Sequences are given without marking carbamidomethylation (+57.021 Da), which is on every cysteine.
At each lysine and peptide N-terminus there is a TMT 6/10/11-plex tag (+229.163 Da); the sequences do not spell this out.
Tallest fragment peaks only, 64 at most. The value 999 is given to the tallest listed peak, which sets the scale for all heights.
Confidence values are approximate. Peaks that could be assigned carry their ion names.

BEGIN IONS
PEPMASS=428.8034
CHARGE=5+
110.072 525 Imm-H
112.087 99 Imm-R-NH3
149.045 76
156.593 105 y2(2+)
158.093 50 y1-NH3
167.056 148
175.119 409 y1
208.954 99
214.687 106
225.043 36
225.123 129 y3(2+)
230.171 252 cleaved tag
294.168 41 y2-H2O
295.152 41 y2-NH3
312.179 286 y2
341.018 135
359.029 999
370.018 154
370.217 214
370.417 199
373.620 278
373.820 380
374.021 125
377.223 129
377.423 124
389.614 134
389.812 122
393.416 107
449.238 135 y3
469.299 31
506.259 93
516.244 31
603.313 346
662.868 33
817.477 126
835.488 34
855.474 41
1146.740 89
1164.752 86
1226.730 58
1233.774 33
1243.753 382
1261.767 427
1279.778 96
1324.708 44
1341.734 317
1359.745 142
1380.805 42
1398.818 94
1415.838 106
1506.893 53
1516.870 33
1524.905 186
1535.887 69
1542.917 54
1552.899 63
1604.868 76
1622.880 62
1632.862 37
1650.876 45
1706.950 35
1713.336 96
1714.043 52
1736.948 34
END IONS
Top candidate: QPLCQY(+79.97)RAAT(+79.97)IHHR [low]
Measured neutral mass: 2138.981 Da

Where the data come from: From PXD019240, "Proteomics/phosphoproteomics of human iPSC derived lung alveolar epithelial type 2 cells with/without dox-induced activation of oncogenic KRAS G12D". Biological source: Homo sapiens. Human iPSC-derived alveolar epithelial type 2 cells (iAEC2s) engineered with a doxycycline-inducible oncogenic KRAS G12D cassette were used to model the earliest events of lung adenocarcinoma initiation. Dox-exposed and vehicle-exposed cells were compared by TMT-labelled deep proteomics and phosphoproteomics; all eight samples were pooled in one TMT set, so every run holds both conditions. Sample details: strain: iPSC line with NKX2-1 GFP and SFTPC tdTomato reporters; material: iPSC-derived alveolar epithelial type 2 cells; genotype: doxycycline-inducible KRAS G12D in AAVS1; extract: phosphopeptide enrichment; tmt mix: doxycycline vs vehicle. Proteins were subjected to digestion with trypsin. Run on Q Exactive HF-X. Where isotope peaks gave a fragment's charge, it was converted to its singly charged m/z.